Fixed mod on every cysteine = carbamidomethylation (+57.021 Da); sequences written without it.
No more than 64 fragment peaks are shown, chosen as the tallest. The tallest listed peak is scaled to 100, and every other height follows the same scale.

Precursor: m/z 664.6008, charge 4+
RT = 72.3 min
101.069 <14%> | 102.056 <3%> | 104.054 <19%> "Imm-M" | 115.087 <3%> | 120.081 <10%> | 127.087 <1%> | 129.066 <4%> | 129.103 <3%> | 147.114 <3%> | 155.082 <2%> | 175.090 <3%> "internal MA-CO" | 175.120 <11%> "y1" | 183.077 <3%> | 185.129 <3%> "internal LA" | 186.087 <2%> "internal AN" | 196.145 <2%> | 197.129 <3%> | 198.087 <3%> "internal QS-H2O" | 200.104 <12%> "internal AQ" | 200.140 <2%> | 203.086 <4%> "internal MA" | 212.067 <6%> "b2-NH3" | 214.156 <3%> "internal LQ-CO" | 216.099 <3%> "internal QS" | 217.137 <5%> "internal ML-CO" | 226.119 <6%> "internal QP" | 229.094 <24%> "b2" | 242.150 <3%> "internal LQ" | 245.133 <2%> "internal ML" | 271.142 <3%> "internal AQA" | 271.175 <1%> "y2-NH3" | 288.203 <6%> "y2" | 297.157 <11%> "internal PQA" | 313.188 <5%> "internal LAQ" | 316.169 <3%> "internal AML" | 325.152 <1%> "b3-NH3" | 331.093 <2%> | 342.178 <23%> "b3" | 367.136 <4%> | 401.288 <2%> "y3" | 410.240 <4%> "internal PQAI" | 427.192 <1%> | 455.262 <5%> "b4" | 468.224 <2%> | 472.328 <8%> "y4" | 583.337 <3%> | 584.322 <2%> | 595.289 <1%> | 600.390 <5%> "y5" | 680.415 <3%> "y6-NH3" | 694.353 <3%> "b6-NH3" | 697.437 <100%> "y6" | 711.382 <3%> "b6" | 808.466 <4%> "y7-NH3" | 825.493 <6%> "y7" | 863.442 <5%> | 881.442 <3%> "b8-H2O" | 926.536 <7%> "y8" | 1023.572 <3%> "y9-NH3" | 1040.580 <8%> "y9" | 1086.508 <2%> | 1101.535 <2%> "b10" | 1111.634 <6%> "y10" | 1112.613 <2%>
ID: NNILQQSTMAMLAQANTQPQAILR
Chance of being right: 0.99
Modified residues: none
Intensity explained: 82%
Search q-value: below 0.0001
Protein: Flagellin (flaB, A0A0B7GXE1)
Residues whose order the peaks leave open: S7-A10, M11-Q14

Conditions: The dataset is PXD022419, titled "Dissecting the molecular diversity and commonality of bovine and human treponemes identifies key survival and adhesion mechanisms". Recorded for this sample: material: cell pellet. The digesting enzyme was trypsin. Acquired on Q Exactive.